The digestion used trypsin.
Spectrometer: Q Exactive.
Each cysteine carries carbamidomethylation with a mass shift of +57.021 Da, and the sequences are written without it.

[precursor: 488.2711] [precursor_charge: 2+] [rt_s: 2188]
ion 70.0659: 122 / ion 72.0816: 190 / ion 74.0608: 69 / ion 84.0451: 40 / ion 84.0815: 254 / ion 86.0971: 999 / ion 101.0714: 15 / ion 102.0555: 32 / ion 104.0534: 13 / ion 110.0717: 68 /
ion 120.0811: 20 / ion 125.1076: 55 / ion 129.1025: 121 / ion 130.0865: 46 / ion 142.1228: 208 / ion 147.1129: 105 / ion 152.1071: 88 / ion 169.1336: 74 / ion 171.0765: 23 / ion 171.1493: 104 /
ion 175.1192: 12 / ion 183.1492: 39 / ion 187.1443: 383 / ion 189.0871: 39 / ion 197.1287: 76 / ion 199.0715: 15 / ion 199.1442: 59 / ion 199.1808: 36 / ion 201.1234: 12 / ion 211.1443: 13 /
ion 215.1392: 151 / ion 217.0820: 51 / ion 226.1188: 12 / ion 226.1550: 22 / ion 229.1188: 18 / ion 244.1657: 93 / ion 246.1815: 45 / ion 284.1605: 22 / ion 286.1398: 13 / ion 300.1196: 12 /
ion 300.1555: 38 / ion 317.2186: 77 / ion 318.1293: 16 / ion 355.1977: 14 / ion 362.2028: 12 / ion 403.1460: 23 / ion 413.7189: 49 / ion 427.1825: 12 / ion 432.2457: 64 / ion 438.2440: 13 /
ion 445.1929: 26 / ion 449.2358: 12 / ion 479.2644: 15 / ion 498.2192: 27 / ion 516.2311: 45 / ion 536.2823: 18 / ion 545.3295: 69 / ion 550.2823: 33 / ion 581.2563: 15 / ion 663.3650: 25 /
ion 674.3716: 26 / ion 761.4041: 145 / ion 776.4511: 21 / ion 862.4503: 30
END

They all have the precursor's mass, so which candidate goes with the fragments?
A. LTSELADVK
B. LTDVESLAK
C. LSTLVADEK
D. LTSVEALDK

A

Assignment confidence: firm
Interpreted peaks: 72.0816: immonium V; 74.0608: immonium T; 84.0451: immonium E-H2O; 84.0815: immonium K-NH3; 86.0971: immonium L/I; 102.0555: immonium E; 129.1025: y1-H2O; 130.0865: y1-NH3; 147.1129: y1; 171.0765: internal TS-H2O; 187.1443: a2; 189.0871: internal TS; 197.1287: b2-H2O; 199.0715: internal SE-H2O; 215.1392: b2; 217.0820: internal SE; 246.1815: y2; 284.1605: b3-H2O; 286.1398: internal ADV; 300.1196: internal TSE-H2O; 300.1555: internal LAD; 318.1293: internal TSE; 432.2457: y4; 479.2644: p-H2O²⁺; 545.3295: y5; 674.3716: y6; 761.4041: y7; 862.4503: y8